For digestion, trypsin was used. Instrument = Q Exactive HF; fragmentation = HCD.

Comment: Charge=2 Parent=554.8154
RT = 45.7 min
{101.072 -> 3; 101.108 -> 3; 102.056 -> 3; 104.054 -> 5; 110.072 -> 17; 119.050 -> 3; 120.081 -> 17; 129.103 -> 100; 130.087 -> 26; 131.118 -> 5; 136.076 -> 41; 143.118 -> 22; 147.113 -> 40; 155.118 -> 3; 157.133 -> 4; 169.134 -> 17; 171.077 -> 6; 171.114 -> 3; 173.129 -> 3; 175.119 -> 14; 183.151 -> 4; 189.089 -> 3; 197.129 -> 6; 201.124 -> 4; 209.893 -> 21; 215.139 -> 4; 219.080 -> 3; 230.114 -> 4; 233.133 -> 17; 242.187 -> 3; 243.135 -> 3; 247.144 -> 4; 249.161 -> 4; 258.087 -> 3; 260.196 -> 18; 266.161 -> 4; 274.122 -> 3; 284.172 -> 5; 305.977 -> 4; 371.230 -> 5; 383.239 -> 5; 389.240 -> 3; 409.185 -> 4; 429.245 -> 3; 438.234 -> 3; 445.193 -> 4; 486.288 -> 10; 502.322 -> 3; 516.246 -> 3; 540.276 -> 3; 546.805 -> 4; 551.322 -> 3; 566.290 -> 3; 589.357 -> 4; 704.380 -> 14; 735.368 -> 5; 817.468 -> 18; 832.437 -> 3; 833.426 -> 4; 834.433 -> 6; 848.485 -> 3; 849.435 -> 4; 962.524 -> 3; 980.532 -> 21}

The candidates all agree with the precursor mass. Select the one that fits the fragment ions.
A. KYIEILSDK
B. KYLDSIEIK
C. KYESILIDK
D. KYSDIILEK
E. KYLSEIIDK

B
The counts of b and y ions that match are 5 for A, 10 for B, 4 for C, 6 for D and 5 for E.

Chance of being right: 99%
Marked peaks:
- 147.113: y1
- 260.196: y2
- 389.240: y3
- 502.322: y4
- 589.357: y5
- 704.380: y6
- 817.468: y7
- 980.532: y8
- 849.435: b7
- 962.524: b8
- 129.103: y1-H2O
- 130.087: y1-NH3
- 242.187: y2-H2O
- 371.230: y3-H2O
- 101.108: a1
- 445.193: internal-DSIE
- 102.056: immonium E
- 136.076: immonium Y